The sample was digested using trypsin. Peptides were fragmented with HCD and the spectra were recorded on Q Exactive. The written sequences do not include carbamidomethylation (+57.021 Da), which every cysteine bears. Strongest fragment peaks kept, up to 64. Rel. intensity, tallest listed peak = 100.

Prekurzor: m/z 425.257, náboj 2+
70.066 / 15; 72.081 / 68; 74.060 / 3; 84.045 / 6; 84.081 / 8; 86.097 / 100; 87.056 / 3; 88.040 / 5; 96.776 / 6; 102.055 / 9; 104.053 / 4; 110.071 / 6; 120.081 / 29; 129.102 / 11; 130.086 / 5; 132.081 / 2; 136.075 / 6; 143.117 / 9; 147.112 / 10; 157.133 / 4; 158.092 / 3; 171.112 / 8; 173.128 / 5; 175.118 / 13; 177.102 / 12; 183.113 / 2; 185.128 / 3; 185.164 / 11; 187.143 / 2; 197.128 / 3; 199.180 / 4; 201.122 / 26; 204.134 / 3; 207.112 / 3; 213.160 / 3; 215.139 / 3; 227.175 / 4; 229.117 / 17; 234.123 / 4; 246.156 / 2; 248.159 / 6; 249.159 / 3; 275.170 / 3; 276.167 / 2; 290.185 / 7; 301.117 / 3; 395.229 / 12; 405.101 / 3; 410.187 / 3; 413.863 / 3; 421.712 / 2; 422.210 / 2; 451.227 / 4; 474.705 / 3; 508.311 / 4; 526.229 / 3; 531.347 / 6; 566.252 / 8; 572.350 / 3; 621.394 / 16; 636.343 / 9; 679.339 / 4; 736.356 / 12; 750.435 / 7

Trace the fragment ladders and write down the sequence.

The precursor appears at m/z 425.257 with charge 2+; its neutral mass is 848.499 Da.

Take water plus a proton (19.018) as the start and read the y series from the C-terminus:
y1 147.112: +128.094 = K
y2 248.159: +101.047 = T
y3 395.229: +147.070 = F
y4 508.311: +113.082 = L/I
y5 621.394: +113.083 = L/I
y6 750.435: +129.041 = E
Remainder from the last y ion to MH+: 99.07 = V

For the matched peptide, VELIFTK, the calculated mass is 848.501 Da. The masses do not tell L from I, so that choice is not read from the ladders.

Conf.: high
Fragment matches:
ion	m/z
y1 +K	147.112
y2 +T	248.159
y3 +F	395.229
y4 +I	508.311
y5 +L	621.394
y6 +E	750.435
b2 +VE	229.117
y1-H2O	129.102
y1-NH3	130.086
a2	201.122
int LI-CO	199.180
int LI	227.175
imm. V	72.081
imm. T	74.060
imm. E-H2O	84.045
imm. K-NH3	84.081
imm. L/I	86.097
imm. E	102.055
imm. F	120.081